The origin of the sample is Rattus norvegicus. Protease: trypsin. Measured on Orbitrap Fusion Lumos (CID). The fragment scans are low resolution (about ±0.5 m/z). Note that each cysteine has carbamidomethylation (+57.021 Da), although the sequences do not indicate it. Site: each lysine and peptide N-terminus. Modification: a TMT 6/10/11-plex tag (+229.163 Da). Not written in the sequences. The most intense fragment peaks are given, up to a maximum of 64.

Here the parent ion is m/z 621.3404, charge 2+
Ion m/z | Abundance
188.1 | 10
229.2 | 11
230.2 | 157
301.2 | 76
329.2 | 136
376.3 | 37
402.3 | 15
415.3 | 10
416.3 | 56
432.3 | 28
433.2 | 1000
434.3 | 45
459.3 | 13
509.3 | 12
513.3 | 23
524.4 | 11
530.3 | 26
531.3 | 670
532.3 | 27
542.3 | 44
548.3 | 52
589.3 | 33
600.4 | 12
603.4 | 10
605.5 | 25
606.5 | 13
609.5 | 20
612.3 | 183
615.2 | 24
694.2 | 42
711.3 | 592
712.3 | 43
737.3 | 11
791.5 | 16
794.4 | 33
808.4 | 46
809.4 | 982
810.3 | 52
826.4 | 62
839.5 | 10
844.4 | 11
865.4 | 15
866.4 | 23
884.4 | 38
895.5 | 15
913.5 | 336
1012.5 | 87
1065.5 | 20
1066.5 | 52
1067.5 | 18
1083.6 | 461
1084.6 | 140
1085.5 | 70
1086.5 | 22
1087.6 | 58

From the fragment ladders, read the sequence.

The precursor ion (m/z 621.3404, charge 2+) has a neutral mass of 1240.666 Da.

y ladder, read from the C-terminal end, beginning with water plus a proton (19.018):
y1 376.3: +357.3 = K(+229.16)
y2 433.2: +56.9 = G
y3 548.3: +115.1 = D
y4 711.3: +163.0 = Y
y5 826.4: +115.1 = D
y6 913.5: +87.1 = S
From the last y ion to the intact peptide (MH+): 328.2 = V with the terminal +229.16

Starting from a proton (1.007), the b series reads from the N-terminus:
b1 329.2: +328.2 = V with the terminal +229.16
b3 531.3: +202.1 = a gap that fits A + M, or D + S, or T + T (order open)
b5 809.4: +278.1 = a gap that fits D + Y, or F + M, or M + M(+15.99) (order open)
b6 866.4: +57.0 = G
From: last b ion; to: whole peptide (MH+ - H2O); difference: 357.3 = K(+229.16)

The matched peptide is VSDYDGK, calculated mass 1240.671 Da.

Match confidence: very strong
Interpreted peaks: 301.2 [a1], 329.2 [b1], 376.3 [y1], 433.2 [y2], 434.3 [y2 iso1], 513.3 [b3-H2O], 530.3 [y3-H2O], 531.3 [b3], 532.3 [b3 iso1], 548.3 [y3], 612.3 [prec-H2O 2+], 711.3 [y4], 712.3 [y4 iso1], 808.4 [y5-H2O], 809.4 [b5], 810.3 [b5 iso1], 826.4 [y5], 866.4 [b6], 913.5 [y6]